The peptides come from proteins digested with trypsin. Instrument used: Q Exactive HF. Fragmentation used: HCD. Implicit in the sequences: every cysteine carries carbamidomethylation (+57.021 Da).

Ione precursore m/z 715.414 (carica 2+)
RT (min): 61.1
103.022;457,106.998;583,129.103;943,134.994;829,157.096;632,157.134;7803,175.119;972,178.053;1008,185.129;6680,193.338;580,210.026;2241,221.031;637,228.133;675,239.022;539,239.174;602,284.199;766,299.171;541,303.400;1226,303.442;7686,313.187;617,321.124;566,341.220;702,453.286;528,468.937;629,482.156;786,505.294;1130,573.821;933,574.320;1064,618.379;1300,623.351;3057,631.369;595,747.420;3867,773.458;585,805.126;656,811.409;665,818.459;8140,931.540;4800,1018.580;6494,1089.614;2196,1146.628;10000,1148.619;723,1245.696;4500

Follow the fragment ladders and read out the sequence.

From precursor m/z 715.414 and charge 2+, the neutral mass comes to 1428.813 Da.

y fragments, read from the C-terminus, starting with one water and one proton (19.018):
y1 175.119: +156.101 = R
y 505.294: +330.175 = an unassigned stretch
y 618.379: +113.085 = L/I
y 747.420: +129.041 = E
y 818.459: +71.039 = A
y 931.540: +113.081 = L/I
y 1018.580: +87.040 = S
y 1089.614: +71.034 = A
y 1146.628: +57.014 = G
y 1245.696: +99.068 = V
How far from the last y ion to MH+? 184.12 = possibly A + L/I

The b series is read from the N-terminus and starts from a proton (1.007):
b2 185.129: +184.122 = possibly A + L/I
b3 284.199: +99.070 = V
b4 341.220: +57.021 = G

These steps get as far as <gap 184.122>VGASLAEL<gap 330.175>R, leaving the gaps open. Read L as L or I.

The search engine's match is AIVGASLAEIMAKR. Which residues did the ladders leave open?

Gap 184.122 -> AI (184.121)
Gap 330.175 -> MAK (330.173)
Its calculated mass is 1428.812 Da, and the precursor gives 1428.813.

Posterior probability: 0.99
Fragment assignments:
175.119 → y1 +R
505.294 → y4 +MAK
618.379 → y5 +I
747.420 → y6 +E
818.459 → y7 +A
931.540 → y8 +L
1018.580 → y9 +S
1089.614 → y10 +A
1146.628 → y11 +G
573.821 → y11++
1245.696 → y12 +V
623.351 → y12++
185.129 → b2 +AI
284.199 → b3 +V
341.220 → b4 +G
157.134 → a2
129.103 → internal-VG-CO
157.096 → internal-VG
228.133 → internal-VGA
574.320 → y11++ iso1